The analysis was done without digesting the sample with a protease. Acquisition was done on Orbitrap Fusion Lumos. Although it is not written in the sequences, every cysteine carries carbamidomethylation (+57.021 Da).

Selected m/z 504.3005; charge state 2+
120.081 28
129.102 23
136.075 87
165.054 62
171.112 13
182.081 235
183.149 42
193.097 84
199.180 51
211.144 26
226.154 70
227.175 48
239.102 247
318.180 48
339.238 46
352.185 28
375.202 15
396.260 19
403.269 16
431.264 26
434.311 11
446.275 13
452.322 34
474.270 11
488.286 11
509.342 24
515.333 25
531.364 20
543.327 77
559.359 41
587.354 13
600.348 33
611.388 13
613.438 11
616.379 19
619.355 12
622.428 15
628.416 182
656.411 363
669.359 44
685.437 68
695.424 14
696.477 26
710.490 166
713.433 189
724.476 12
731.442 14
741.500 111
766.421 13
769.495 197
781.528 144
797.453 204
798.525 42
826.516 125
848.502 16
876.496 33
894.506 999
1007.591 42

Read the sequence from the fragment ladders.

The neutral mass of the precursor (m/z 504.3005, 2+) is 1006.586 Da.

y series, read from the C-terminus, beginning at water plus a proton (19.018):
y1 182.081: +163.063 = Y
y2 239.102: +57.021 = G
y3 352.185: +113.083 = L/I
y? 669.359: +317.174 = unidentified residues
y? 797.453: +128.094 = K
y? 894.506: +97.053 = P
Last y -> MH+ (whole peptide): 113.09 = L/I

b ions read from the N-terminal end; the starting point is a proton (1.007):
b2 211.144: +210.137 = tentatively L/I + P, order unknown
b3 339.238: +128.094 = K
b4 452.322: +113.084 = L/I
b5 509.342: +57.020 = G
b6 656.411: +147.069 = F
b7 769.495: +113.084 = L/I
b8 826.516: +57.021 = G
From: last b ion; to: whole peptide (MH+ - H2O); difference: 163.07 = Y

The matching sequence is LPKIGFLGY, which has a calculated mass of 1006.585 Da. These steps cannot tell L from I.

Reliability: near certain
Matched peaks:
182.081 → y1
239.102 → y2
352.185 → y3
669.359 → y6
797.453 → y7
894.506 → y8
211.144 → b2
339.238 → b3
452.322 → b4
509.342 → b5
656.411 → b6
769.495 → b7
826.516 → b8
434.311 → b4-H2O
183.149 → a2
628.416 → a6
741.500 → a7
798.525 → a8
1007.591 → parent
171.112 → int IG
226.154 → int PK
318.180 → int IGF
375.202 → int GFLG
396.260 → int PKIG
431.264 → int IGFL
446.275 → int KIGF
543.327 → int PKIGF
120.081 → imm F
136.075 → imm Y